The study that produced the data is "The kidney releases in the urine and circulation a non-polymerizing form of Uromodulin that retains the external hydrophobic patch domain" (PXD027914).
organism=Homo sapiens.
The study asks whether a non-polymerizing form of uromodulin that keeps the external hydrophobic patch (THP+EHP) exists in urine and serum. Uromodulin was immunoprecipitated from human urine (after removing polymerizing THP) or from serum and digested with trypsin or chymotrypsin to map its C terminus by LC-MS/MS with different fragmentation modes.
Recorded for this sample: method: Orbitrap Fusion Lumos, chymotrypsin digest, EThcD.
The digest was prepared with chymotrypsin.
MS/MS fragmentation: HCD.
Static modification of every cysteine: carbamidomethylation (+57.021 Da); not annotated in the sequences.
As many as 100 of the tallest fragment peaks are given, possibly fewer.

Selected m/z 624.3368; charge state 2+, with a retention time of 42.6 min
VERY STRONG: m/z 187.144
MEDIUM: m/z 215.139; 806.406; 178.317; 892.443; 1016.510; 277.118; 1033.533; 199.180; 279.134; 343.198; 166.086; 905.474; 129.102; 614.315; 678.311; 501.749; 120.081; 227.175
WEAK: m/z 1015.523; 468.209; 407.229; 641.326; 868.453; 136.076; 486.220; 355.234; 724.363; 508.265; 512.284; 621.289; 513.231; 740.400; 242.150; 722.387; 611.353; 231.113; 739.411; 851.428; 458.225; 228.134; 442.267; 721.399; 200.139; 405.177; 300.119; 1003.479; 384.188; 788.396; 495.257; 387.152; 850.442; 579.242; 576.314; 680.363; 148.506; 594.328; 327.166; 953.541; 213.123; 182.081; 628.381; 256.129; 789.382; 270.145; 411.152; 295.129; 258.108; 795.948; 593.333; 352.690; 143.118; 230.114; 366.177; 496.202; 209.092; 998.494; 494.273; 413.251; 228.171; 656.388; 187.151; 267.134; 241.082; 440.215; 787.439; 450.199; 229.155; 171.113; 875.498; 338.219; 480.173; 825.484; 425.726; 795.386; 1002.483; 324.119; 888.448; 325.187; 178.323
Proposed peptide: TIQVKGPTQEF (confidence 99%)
Modified residues: none; Theoretical neutral mass: 1246.6558 Da; Precursor error: +2.6 ppm; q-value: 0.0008; Source protein: Alpha-2-macroglobulin (A2M, Q7SIH1); Residues: 104-114; Protein's organism: Bos taurus; Precursor neutral mass: 1246.659 Da
Identified fragments: F immonium (120.081) | y1 (166.086) | a2 (187.144) | int. QV-CO (200.139) | b2 (215.139) | int. QV (228.134) | int. VK (228.171) | int. TQ (230.114) | int. IQ (242.150) | int. GPT (256.129) | int. QE (258.108) | y2-H2O (277.118) | y2 (295.129) | b3-H2O (325.187) | int. PTQ (327.166) | b3 (343.198) | int. GPTQ (384.188) | y3-H2O (405.177) | int. QVKG (413.251) | b4 (442.267) | y9-H2O 2+ (508.265) | y5 (621.289) | y6 (678.311) | y7-H2O (788.396) | y7-NH3 (789.382) | y7 (806.406) | b8 (825.484) | y8-NH3 (888.448) | y8 (905.474) | b9 (953.541) | y9-H2O (1015.523) | y9-NH3 (1016.510) | y9 (1033.533)